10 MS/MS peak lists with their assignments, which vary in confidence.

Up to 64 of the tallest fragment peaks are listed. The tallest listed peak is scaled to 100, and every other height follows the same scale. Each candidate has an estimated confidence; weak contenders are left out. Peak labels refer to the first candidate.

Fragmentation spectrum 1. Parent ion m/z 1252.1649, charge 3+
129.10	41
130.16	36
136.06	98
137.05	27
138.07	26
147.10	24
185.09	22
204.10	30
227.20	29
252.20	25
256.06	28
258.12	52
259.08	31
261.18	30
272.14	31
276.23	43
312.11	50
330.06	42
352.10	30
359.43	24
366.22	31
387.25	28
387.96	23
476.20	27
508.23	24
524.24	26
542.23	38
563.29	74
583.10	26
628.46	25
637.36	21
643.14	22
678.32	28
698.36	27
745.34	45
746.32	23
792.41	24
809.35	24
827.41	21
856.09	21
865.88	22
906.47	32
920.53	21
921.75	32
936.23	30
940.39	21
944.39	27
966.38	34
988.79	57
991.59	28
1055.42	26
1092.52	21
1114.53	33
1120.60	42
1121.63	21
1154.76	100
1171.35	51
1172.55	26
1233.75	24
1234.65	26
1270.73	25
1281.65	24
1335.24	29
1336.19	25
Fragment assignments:
| m/z | ion |
|---|---|
| 147.10 | y1 |
| 276.23 | y2 |
| 476.20 | y4 |
| 563.29 | y5 |
| 678.32 | y6 |
| 920.53 | y8 |
| 991.59 | y9 |
| 1120.60 | y10 |
| 865.88 | y15²⁺ |
| 129.10 | y1-H2O |
| 387.25 | y3-H2O |
| 312.11 | b3-H3PO4 |
| 542.23 | b5-H3PO4 |
| 792.41 | b7-H3PO4 |
| 906.47 | b8-H3PO4 |
| 1233.75 | b11-H3PO4 |
| 1121.63 | y10 iso1 |
Putative peptide: S[Phospho]LEETLHNVDLS[Phospho]S[Phospho]DDELPRDEEALEDSAEEK, 0.60; else SLEET[Phospho]LHNVDLS[Phospho]S[Phospho]DDELPRDEEALEDSAEEK, 0.35
Positional isomers that this scan does not fully resolve.
Species: Mus musculus

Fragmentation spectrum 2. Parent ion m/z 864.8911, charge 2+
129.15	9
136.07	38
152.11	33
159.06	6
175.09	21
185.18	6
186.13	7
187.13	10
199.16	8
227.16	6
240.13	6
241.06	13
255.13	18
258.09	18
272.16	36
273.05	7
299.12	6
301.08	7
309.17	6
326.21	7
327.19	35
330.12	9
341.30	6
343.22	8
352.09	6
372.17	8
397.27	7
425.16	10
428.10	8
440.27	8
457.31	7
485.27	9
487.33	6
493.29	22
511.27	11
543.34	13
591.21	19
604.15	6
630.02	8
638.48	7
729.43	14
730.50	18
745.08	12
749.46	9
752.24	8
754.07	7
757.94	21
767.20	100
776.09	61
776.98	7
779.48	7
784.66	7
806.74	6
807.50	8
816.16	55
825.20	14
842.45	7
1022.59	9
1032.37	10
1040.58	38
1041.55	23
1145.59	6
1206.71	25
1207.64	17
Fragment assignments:
| m/z | ion |
|---|---|
| 175.09 | y1 |
| 272.16 | y2 |
| 343.22 | y3 |
| 543.34 | y5 |
| 729.43 | y7 |
| 842.45 | y8 |
| 1040.58 | y10 |
| 258.09 | b2 |
| 425.16 | b3 |
| 255.13 | y2-NH3 |
| 326.21 | y3-NH3 |
| 1022.59 | y10-H2O |
| 1206.71 | y12-H3PO4 |
| 240.13 | b2-H2O |
| 241.06 | b2-NH3 |
| 327.19 | b3-H3PO4 |
| 591.21 | b5-H3PO4 |
| 397.27 | a3 |
| 816.16 | precursor-H3PO4²⁺ |
| 1041.55 | y10 iso1 |
Putative peptide: TRS[Phospho]PS[Phospho]PTLGESLAPR, 0.98
Calculated mass: 1727.7645 Da
Species: Mus musculus

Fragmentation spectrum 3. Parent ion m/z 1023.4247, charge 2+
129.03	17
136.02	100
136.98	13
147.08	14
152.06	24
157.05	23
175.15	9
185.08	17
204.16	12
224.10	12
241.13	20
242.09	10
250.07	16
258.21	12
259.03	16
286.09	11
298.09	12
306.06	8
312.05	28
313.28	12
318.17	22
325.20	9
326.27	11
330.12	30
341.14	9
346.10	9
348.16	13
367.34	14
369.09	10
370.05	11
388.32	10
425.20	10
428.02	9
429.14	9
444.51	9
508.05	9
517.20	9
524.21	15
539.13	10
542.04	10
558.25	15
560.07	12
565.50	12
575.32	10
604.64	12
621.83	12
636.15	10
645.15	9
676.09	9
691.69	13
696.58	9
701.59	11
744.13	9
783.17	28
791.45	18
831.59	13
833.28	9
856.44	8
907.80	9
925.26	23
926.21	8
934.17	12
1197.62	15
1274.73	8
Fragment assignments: none made
Putative peptide: unassigned

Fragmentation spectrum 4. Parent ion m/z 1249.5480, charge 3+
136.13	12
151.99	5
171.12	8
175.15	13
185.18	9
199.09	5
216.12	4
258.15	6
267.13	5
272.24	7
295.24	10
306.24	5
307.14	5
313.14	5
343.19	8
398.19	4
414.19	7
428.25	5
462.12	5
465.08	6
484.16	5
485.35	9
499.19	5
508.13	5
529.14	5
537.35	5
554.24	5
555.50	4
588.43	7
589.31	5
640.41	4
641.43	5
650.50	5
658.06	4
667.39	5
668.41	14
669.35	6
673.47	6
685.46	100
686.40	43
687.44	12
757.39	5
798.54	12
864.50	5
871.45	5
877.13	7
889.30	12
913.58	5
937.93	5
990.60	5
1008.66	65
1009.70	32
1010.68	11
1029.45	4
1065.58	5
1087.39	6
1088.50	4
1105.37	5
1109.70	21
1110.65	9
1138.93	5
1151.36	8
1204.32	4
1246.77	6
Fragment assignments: none made
Putative peptide: unassigned

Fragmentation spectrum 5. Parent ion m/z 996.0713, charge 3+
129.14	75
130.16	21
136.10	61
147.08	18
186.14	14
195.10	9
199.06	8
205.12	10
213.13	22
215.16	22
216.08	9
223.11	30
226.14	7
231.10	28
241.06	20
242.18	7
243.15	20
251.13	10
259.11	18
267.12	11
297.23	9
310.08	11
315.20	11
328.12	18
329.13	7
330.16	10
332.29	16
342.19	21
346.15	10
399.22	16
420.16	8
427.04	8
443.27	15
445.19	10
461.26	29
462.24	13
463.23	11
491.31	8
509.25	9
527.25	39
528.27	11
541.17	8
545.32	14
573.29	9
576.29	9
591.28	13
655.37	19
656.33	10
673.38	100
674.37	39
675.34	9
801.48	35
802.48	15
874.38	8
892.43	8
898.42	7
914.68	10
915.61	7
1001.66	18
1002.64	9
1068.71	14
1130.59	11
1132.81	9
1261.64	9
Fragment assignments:
| m/z | ion |
|---|---|
| 147.08 | y1 |
| 332.29 | y3 |
| 461.26 | y4 |
| 576.29 | y5 |
| 673.38 | y6 |
| 801.48 | y7 |
| 1001.66 | y9 |
| 1130.59 | y10 |
| 1261.64 | y11 |
| 259.11 | b2 |
| 346.15 | b3 |
| 509.25 | b4 |
| 129.14 | y1-H2O |
| 315.20 | y3-NH3 |
| 443.27 | y4-H2O |
| 655.37 | y6-H2O |
| 241.06 | b2-H2O |
| 328.12 | b3-H2O |
| 491.31 | b4-H2O |
| 231.10 | a2 |
| 136.10 | Y immonium |
| 674.37 | y6 iso1 |
| 802.48 | y7 iso1 |
| 1002.64 | y9 iso1 |
Putative peptide: EESYES[Phospho]S[Phospho]GEHESLTMESLKPDEGKK, 0.25; else EESYES[Phospho]SGEHES[Phospho]LTMESLKPDEGKK, 0.20; else EESYES[Phospho]SGEHESLT[Phospho]MESLKPDEGKK, 0.15; else EESYESS[Phospho]GEHES[Phospho]LTMESLKPDEGKK, 0.15
Positional isomers that this scan does not fully resolve.

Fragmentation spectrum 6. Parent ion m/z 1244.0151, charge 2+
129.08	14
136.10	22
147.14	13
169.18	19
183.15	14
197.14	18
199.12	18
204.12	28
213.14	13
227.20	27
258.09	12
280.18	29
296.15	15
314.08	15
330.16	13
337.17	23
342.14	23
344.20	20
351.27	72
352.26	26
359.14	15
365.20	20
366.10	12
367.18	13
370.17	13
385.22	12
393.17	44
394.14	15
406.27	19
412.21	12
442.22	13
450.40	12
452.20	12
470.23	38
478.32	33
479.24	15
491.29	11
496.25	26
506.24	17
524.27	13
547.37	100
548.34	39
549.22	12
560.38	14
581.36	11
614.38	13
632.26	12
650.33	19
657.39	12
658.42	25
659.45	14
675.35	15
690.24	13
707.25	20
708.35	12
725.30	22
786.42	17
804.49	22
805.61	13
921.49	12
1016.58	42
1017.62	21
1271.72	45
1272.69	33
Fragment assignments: none made
Putative peptide: unknown

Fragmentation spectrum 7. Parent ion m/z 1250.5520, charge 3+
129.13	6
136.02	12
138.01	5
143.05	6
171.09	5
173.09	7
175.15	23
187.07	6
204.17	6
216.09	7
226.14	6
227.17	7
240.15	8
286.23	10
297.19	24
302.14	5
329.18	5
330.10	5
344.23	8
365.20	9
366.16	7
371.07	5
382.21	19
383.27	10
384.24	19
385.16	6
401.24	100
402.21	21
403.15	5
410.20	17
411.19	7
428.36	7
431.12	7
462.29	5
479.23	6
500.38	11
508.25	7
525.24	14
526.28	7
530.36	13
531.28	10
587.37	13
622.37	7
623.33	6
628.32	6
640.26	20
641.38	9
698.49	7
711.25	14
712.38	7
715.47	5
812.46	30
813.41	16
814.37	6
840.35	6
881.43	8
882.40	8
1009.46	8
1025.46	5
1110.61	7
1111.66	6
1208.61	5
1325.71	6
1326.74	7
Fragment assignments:
| m/z | ion |
|---|---|
| 175.15 | y1 |
| 401.24 | y3 |
| 500.38 | y4 |
| 587.37 | y5 |
| 715.47 | y6 |
| 812.46 | y7 |
| 1208.61 | y10 |
| 240.15 | b2 |
| 297.19 | b3 |
| 410.20 | b4 |
| 525.24 | b5 |
| 640.26 | b6 |
| 711.25 | b7 |
| 840.35 | b8 |
| 1025.46 | b10 |
| 286.23 | y2-H2O |
| 384.24 | y3-NH3 |
| 881.43 | y8-H3PO4 |
| 1009.46 | y9-H3PO4 |
| 1110.61 | y10-H3PO4 |
| 1325.71 | y12-H3PO4 |
| 508.25 | b5-NH3 |
| 622.37 | b6-H2O |
| 382.21 | a4 |
| 385.16 | y3-NH3 iso1 |
| 402.21 | y3 iso1 |
| 411.19 | b4 iso1 |
| 641.38 | b6 iso1 |
| 813.41 | y7 iso1 |
| 1111.66 | y10-H3PO4 iso1 |
| 1326.74 | y12-H3PO4 iso1 |
Putative peptide: [Gln->pyro-Glu]-QQGLDDAEQGSLSDDAASVSQIQSQTQS[Phospho]PQSVPER, 0.95
Calculated mass: 3748.6337 Da
Species: Mus musculus

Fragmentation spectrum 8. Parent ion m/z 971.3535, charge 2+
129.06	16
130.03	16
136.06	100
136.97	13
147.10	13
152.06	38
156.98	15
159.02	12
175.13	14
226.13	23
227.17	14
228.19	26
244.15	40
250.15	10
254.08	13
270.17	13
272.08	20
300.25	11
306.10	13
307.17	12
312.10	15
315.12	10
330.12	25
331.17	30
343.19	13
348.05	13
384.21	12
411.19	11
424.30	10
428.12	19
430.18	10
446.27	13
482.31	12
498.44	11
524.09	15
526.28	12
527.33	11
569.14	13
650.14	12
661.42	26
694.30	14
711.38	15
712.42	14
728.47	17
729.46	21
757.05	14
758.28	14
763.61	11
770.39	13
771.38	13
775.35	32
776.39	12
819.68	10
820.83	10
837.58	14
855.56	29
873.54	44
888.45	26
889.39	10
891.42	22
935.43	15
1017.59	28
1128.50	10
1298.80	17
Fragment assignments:
| m/z | ion |
|---|---|
| 147.10 | y1 |
| 244.15 | y2 |
| 331.17 | y3 |
| 446.27 | y4 |
| 661.42 | y6 |
| 775.35 | y7 |
| 888.45 | y8 |
| 1017.59 | y9 |
| 159.02 | b2 |
| 129.06 | y1-H2O |
| 226.13 | y2-H2O |
| 1128.50 | y10-H2O |
| 228.19 | b3-H3PO4 |
| 315.12 | b4-H3PO4 |
| 430.18 | b5-H3PO4 |
| 776.39 | y7 iso1 |
| 889.39 | y8 iso1 |
Putative peptide: SAS[Phospho]SDT[Phospho]SEELNSQDSPK, 0.45; else SASS[Phospho]DT[Phospho]SEELNSQDSPK, 0.25; else SAS[Phospho]SDTS[Phospho]EELNSQDSPK, 0.10; else SASS[Phospho]DTS[Phospho]EELNSQDSPK, 0.05
Positional isomers that this scan does not fully resolve.
Species: Mus musculus

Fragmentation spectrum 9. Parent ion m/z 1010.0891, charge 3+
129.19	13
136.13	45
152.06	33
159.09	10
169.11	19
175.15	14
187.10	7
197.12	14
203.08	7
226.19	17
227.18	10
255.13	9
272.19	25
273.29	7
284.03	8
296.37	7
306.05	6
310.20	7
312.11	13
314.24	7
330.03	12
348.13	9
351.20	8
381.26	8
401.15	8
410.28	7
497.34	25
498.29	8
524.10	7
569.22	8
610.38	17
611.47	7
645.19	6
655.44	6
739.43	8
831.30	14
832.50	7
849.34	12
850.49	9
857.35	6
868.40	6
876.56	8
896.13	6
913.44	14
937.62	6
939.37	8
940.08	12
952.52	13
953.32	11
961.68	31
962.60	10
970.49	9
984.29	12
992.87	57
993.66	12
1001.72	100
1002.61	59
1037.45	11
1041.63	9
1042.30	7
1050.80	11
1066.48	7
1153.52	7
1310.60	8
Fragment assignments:
| m/z | ion |
|---|---|
| 175.15 | y1 |
| 272.19 | y2 |
| 497.34 | y4 |
| 610.38 | y5 |
| 739.43 | y6 |
| 868.40 | y7 |
| 187.10 | b2 |
| 152.06 | b3²⁺ |
| 849.34 | b8 |
| 255.13 | y2-NH3 |
| 937.62 | y8-H3PO4 |
| 1066.48 | y9-H3PO4 |
| 1153.52 | y10-H3PO4 |
| 1041.63 | y18-H3PO4²⁺ |
| 169.11 | b2-H2O |
| 831.30 | b8-H2O |
| 159.09 | a2 |
| 498.29 | y4 iso1 |
| 611.47 | y5 iso1 |
Putative peptide: VSDSESEDPPRPQAS[Phospho]DSES[Phospho]EELPKPR, 0.60; else VSDSESEDPPRPQASDS[Phospho]ES[Phospho]EELPKPR, 0.15; else VSDSESEDPPRPQAS[Phospho]DS[Phospho]ESEELPKPR, 0.10
Positional isomers that this scan does not fully resolve.
Species: Mus musculus

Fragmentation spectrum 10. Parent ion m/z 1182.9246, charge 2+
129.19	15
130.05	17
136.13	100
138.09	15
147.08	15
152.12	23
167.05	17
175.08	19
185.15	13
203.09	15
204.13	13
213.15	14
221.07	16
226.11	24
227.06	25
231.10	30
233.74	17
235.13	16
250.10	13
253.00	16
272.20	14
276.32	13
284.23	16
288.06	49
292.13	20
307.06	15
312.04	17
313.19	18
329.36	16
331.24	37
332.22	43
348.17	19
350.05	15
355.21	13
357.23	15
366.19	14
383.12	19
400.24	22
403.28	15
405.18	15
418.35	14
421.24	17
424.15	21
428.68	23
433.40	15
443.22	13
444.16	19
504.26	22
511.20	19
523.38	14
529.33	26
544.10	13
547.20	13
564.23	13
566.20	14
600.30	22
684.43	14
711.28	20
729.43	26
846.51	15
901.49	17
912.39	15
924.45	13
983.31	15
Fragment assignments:
| m/z | ion |
|---|---|
| 147.08 | y1 |
| 331.24 | y3 |
| 231.10 | b2 |
| 288.06 | b3 |
| 129.19 | y1-H2O |
| 130.05 | y1-NH3 |
| 313.19 | y3-H2O |
| 400.24 | y4-H3PO4 |
| 529.33 | y5-H3PO4 |
| 600.30 | y6-H3PO4 |
| 729.43 | y7-H3PO4 |
| 901.49 | y9-H3PO4 |
| 213.15 | b2-H2O |
| 504.26 | b5-H2O |
| 203.09 | a2 |
| 136.13 | Y immonium |
Putative peptide: TEGYAAFQEDS[Phospho]SGDEAES[Phospho]PSK, 0.75; else TEGYAAFQEDSS[Phospho]GDEAES[Phospho]PSK, 0.10; else TEGYAAFQEDS[Phospho]S[Phospho]GDEAESPSK, 0.05
Positional isomers that this scan does not fully resolve.
Species: Mus musculus

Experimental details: The sample was sourced from Mus musculus. Mass spectrometer used: Orbitrap Fusion Lumos. The fragment scans are low resolution (about ±0.5 m/z).